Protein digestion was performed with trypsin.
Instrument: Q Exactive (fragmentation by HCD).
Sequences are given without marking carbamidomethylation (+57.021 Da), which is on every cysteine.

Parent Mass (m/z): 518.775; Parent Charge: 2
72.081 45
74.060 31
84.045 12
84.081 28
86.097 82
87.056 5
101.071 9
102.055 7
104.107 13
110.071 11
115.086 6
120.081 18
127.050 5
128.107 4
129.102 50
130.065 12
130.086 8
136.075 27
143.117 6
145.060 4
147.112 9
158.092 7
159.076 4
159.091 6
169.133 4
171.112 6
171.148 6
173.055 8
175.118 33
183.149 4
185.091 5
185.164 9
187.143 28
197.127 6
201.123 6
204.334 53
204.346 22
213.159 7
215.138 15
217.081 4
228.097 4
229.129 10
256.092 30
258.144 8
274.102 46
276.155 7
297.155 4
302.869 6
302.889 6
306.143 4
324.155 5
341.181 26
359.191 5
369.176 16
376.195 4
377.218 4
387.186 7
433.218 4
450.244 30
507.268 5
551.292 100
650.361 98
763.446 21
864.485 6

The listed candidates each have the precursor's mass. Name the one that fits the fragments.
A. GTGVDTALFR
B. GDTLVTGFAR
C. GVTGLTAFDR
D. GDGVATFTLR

Answer: B

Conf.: near certain
Assigned peaks: immonium V 72.081, immonium T 74.060, immonium L/I 86.097, immonium F 120.081, a2 145.060, y1-NH3 158.092, int. TG 159.076, b2 173.055, y1 175.118, int. LV-CO 185.164, int. TL-CO 187.143, int. TL-H2O 197.127, int. VT 201.123, int. LV 213.159, int. TL 215.138, int. DT 217.081, y2-NH3 229.129, b3-H2O 256.092, int. VTG 258.144, b3 274.102, int. TGF 306.143, a4 359.191, b4-H2O 369.176, y3-NH3 376.195, b4 387.186, y4-NH3 433.218, y4 450.244, y5 551.292, y6 650.361, y7 763.446, y8 864.485